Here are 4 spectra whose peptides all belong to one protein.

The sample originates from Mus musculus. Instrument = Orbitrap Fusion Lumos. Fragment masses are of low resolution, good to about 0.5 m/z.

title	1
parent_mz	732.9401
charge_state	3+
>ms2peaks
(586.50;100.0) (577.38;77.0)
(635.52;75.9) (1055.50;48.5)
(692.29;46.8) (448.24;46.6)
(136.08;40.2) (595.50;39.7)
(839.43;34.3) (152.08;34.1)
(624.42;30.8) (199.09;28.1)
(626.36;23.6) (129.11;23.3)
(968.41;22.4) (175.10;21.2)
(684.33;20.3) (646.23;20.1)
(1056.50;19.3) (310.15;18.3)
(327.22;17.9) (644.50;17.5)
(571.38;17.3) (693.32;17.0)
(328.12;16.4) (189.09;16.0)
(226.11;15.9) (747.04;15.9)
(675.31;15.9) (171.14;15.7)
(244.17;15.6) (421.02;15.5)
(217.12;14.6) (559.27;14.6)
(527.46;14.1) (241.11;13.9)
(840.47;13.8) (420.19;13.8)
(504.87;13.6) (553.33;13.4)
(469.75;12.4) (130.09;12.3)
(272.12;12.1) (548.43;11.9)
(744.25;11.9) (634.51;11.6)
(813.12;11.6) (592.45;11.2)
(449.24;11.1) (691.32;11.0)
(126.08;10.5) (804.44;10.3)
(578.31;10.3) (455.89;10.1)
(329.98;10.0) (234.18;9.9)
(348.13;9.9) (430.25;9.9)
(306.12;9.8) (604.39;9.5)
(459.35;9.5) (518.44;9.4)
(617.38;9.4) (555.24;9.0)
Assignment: ESEENET[+79.9663]DKSEFDEGSER
Probability: 0.90
Not ruled out: ESEENETDKS[+79.9663]EFDEGSER - 0.05
The doubt is over which residue is modified.
Fragment annotation, taking the likeliest candidate:
y1 175.10
a2 189.09
b2-H2O 199.09
b2 217.12
y7(2+) 420.19
y4-H2O 430.25
y4 448.24
y4 isotope 449.24
y5-H2O 559.27
y5 577.38
y5 isotope 578.31
y10(2+) 592.45
y6-NH3 675.31
y12-H3PO4(2+) 691.32
y6 692.29
y6 isotope 693.32
b12-H2O(2+) 744.25
y7 839.43
y7 isotope 840.47
y8 968.41
y9 1055.50
y9 isotope 1056.50

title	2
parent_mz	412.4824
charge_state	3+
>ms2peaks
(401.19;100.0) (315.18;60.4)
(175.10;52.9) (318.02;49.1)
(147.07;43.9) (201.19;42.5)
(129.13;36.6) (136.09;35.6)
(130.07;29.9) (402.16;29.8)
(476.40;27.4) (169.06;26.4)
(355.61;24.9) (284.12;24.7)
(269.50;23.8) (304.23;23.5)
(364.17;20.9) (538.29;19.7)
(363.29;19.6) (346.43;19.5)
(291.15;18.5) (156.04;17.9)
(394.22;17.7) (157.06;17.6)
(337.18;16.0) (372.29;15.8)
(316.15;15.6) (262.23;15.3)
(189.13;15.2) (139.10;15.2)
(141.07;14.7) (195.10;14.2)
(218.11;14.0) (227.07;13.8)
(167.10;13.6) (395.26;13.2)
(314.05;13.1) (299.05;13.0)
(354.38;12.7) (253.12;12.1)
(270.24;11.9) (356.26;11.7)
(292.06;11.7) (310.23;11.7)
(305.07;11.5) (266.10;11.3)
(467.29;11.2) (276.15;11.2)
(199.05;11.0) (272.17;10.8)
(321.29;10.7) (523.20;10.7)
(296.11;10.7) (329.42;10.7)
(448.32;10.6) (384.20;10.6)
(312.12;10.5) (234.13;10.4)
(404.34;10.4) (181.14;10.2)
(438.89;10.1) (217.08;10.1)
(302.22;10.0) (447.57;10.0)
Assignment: EGGS[+79.9663]DGDHPER
Probability: 0.99
Fragment annotation:
y1 175.10
y3(2+) 201.19
y2 304.23
y3 401.19
y3 isotope 402.16
y4 538.29

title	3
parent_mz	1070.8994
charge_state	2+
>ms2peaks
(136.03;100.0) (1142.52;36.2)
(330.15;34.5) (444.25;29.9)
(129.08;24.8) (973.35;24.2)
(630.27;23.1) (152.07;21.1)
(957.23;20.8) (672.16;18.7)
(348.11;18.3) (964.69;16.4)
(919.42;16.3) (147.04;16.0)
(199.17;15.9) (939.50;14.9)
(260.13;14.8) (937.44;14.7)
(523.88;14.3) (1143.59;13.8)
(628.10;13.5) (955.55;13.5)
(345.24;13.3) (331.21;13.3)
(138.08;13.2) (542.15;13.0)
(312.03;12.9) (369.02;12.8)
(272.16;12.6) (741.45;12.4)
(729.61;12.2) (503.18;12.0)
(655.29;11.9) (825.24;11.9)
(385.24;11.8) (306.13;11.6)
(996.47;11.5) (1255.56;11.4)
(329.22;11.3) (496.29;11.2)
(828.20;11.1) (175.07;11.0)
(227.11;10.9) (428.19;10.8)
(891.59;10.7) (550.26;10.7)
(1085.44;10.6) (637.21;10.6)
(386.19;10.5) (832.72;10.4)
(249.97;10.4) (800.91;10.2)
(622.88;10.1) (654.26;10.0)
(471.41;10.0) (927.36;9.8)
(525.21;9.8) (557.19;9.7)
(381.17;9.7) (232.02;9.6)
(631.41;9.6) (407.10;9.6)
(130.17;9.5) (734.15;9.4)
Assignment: ES[+79.9663]EDNDLGKESEGEDS[+79.9663]LK
Probability: 0.95
Fragment annotation:
y1-H2O 129.08
y1 147.04
b2-H3PO4 199.17
y2 260.13
y3-H3PO4 329.22
y4-H3PO4 444.25
y4-NH3 525.21
y4 542.15
b5-H3PO4 557.19
y6-H3PO4 630.27
y6-H3PO4 isotope 631.41
b5-H2O 637.21
y5-NH3 654.26
b5 655.29
b6-H3PO4 672.16
y8-NH3 927.36

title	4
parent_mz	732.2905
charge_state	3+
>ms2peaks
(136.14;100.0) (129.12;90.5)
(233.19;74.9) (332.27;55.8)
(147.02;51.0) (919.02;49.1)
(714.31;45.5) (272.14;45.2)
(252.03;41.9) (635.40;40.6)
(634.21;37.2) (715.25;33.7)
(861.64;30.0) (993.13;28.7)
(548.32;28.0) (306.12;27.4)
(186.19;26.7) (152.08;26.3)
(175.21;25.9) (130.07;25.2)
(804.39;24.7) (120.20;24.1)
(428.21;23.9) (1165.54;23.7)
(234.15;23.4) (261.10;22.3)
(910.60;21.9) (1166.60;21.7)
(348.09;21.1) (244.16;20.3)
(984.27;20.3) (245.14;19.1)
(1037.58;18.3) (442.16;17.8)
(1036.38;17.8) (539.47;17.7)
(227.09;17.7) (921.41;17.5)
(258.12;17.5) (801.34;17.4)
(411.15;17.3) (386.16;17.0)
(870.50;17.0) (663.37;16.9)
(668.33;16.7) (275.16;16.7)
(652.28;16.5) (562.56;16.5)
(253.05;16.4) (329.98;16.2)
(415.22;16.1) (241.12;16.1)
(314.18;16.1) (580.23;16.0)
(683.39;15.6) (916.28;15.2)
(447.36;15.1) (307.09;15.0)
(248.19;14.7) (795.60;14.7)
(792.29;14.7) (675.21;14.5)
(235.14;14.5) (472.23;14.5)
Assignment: LFDDS[+79.9663]DEKEDEEDTDGKK
Probability: 0.99
Fragment annotation:
imm(F) 120.20
y1-H2O 129.12
y1 147.02
a2 233.19
y2-NH3 258.12
b2 261.10
y2 275.16
y3-H2O 314.18
y3 332.27
y4 447.36
y5 548.32
b9(2+) 580.23
y6 663.37
b6-H3PO4 675.21
y7 792.29
y15-H3PO4(2+) 861.64
y15(2+) 910.60
y16-H3PO4(2+) 919.02
y8 921.41
y9 1036.38
y10 1165.54
y10 isotope 1166.60

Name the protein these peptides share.
17S U2 SnRNP complex component HTATSF1 (Htatsf1, Q8BGC0).

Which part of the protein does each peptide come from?
EGGSDGDHPER (452-462), ESEDNDLGKESEGEDSLK (518-535), ESEENETDKSEFDEGSER (589-606), LFDDSDEKEDEEDTDGKK (675-692).

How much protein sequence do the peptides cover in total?
65 of 757 residues covered (9%).